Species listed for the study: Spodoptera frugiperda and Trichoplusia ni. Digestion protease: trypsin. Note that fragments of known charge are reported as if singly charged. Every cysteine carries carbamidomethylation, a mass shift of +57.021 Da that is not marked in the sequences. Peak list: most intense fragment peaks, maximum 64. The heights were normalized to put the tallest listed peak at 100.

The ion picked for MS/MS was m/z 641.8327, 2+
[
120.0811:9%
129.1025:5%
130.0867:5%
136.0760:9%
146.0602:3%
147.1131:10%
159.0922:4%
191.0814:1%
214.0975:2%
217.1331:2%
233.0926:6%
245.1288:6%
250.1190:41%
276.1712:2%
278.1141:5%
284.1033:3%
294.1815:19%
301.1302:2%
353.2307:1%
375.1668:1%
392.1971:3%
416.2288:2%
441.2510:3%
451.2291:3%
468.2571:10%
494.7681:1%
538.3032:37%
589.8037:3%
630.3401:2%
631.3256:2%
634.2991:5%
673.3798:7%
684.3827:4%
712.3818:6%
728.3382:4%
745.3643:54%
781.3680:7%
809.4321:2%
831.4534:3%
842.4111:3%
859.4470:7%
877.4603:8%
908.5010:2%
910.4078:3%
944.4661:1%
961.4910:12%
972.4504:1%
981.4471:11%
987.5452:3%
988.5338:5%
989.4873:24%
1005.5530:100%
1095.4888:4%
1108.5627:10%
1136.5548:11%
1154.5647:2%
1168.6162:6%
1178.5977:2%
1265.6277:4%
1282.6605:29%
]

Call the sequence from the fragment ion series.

A precursor at m/z 641.8327 with charge 2+ means a neutral mass of 1281.651 Da.

y ladder, read from the C-terminal end, beginning with water plus a proton (19.018):
y1 147.1131: +128.0953 = K
y2 294.1815: +147.0684 = F
y3 441.2510: +147.0695 = F
y4 538.3032: +97.0522 = P
y6 809.4321: +271.1289 = a gap, perhaps D + R
y7 908.5010: +99.0689 = V
y8 1005.5530: +97.0520 = P
y9 1168.6162: +163.0632 = Y
Whole peptide (MH+) minus the last y ion: 114.04 = N

b series from the N-terminal end, starting value H+ (1.007):
b2 278.1141: +277.1068 = a gap, perhaps N + Y
b3 375.1668: +97.0527 = P
b5 630.3401: +255.1733 = a gap, perhaps R + V
b6 745.3643: +115.0242 = D
b7 842.4111: +97.0468 = P
b8 989.4873: +147.0762 = F
b9 1136.5548: +147.0675 = F
Spacing between the final b ion and MH+ minus water: 128.09 = K

From b 630.3401, y 809.4321 and the neutral mass: 156.11 = R

Record: peptide NYPVRDPFFK, matched; mass 1281.651 Da, calculated.

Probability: 0.99
Matched peaks: 120.0811 (imm. F); 129.1025 (y1-H2O); 130.0867 (y1-NH3); 136.0760 (imm. Y); 147.1131 (y1); 217.1331 (internal-PF-CO); 245.1288 (internal-PF); 250.1190 (a2); 276.1712 (y2-H2O); 278.1141 (b2); 294.1815 (y2); 353.2307 (internal-PVR); 375.1668 (b3); 392.1971 (internal-PFF); 441.2510 (y3); 468.2571 (internal-PVRD); 494.7681 (y8-NH3++); 538.3032 (y4); 630.3401 (b5); 712.3818 (internal-PVRDPF); 728.3382 (b6-NH3); 745.3643 (b6); 809.4321 (y6); 842.4111 (b7); 908.5010 (y7); 961.4910 (a8); 972.4504 (b8-NH3); 987.5452 (y8-H2O); 988.5338 (y8-NH3); 989.4873 (b8); 1005.5530 (y8); 1108.5627 (a9); 1136.5548 (b9); 1168.6162 (y9); 1282.6605 (p)